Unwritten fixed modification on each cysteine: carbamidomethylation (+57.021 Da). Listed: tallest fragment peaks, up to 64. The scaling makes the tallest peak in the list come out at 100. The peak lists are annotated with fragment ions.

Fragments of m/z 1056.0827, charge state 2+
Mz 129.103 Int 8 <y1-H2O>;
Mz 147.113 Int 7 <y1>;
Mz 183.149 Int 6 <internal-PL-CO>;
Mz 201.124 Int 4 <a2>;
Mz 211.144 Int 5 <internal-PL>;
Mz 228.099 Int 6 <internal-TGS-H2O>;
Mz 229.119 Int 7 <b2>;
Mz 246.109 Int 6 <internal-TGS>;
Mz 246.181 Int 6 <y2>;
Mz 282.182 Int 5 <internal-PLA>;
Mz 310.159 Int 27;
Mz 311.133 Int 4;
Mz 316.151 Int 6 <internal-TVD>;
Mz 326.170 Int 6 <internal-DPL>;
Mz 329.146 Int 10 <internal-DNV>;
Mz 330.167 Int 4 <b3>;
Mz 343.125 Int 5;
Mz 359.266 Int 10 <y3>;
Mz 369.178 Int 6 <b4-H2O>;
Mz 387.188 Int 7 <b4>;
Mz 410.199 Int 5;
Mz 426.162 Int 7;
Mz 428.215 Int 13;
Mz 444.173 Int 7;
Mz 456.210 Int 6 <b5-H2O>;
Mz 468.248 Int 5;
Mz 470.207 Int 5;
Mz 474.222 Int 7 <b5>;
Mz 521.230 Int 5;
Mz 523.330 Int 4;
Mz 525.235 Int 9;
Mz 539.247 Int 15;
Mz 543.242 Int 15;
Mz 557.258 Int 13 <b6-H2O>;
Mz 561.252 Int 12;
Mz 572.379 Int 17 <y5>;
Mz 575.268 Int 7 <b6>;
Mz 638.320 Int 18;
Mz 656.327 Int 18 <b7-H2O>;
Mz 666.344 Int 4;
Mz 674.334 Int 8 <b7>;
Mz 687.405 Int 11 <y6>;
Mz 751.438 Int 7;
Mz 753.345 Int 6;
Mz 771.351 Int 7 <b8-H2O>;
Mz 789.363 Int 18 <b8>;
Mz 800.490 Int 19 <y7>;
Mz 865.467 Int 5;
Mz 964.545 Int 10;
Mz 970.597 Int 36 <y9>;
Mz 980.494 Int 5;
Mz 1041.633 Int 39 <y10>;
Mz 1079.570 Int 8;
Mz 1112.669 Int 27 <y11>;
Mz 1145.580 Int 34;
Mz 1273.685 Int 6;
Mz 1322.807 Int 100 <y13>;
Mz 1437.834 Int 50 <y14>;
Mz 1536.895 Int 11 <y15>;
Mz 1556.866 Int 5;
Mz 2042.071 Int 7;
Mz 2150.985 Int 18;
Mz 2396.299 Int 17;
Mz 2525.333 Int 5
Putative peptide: LDTGSTVDPLAAGILDNVLVK - almost certain, 99%
Molecular formula: C93H159N23O32; Precursor mass error: -0.6 ppm; Intensity explained: 63%; Protein: T-complex protein 1, zeta subunit, putative (Tb11.02.0750, Q386I7); Neutral mass: 2110.151 Da

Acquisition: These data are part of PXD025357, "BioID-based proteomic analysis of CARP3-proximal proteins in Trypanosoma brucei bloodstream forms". The sample was sourced from Trypanosoma brucei. The sample: material: cells; time: bloodstream form. Digestion: trypsin. MS instrument: Q Exactive. Where isotope peaks gave a fragment's charge, it was converted to its singly charged m/z.